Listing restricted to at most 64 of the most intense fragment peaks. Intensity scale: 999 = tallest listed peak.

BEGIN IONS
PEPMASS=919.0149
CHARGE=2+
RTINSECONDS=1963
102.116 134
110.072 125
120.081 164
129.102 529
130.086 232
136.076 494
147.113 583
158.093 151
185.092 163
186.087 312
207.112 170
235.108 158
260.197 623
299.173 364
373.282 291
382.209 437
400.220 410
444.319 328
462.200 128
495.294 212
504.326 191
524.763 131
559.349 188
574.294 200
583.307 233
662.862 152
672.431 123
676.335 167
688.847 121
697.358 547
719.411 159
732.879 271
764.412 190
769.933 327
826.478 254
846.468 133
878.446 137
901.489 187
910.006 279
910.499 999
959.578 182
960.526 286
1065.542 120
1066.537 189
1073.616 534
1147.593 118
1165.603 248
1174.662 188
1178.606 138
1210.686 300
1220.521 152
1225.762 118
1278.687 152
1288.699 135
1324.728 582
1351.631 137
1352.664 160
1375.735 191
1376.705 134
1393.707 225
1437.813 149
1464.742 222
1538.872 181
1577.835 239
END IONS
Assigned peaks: 110.072 imm. H, 129.102 y1-H2O, 130.086 y1-NH3, 147.113 y1, 158.093 a2, 186.087 b2, 260.197 y2, 299.173 b3, 373.282 y3, 382.209 b4-H2O, 400.220 b4, 444.319 y4, 495.294 b5-H2O, 524.763 b10-H2O²⁺, 559.349 y5, 574.294 b11-H2O²⁺, 583.307 b11²⁺, 662.862 y12²⁺, 672.431 y6, 688.847 b13-NH3²⁺, 697.358 b13²⁺, 719.411 y13²⁺, 732.879 b14²⁺, 764.412 b7, 769.933 y14²⁺, 826.478 y15²⁺, 878.446 b8, 910.006 precursor-H2O²⁺, 910.499 precursor-NH3²⁺, 959.578 y9, 1066.537 b10, 1073.616 y10, 1147.593 b11-H2O, 1165.603 b11, 1210.686 y11, 1278.687 b12, 1324.728 y12, 1376.705 b13-NH3, 1393.707 b13, 1437.813 y13, 1464.742 b14, 1538.872 y14, 1577.835 b15
Top candidate: NALTINHNSTVIDALLK
Estimated confidence: confident, 99%
Mods: none; Elemental formula: C80H137N23O26; Monoisotopic mass: 1836.0105 Da; Precursor error: +2.6 ppm; Explained intensity: 77%; Protein match: CBS domain-containing protein (MMP0101, Q6M117); Protein positions: 106-122; Protein's organism: Methanococcus maripaludis; Measured neutral mass: 1836.015 Da; Order taken from the database: N1-A2, S9-T10

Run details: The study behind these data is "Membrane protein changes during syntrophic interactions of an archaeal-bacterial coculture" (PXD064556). Species listed for the study: Nitratidesulfovibrio vulgaris str. Hildenborough and Methanococcus maripaludis S2. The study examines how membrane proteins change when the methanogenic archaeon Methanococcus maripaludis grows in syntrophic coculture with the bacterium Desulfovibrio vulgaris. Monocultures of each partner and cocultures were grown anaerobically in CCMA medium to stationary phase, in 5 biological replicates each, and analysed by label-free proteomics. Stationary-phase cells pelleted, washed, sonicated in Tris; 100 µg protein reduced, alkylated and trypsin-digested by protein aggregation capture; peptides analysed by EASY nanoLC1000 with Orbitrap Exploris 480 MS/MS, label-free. The sample: treatment: monoculture; material: whole cells; medium: CCMA medium, anaerobic, 37 °C; time: stationary phase. The sample was digested using trypsin. Instrument: Orbitrap Exploris 480; fragmentation: HCD.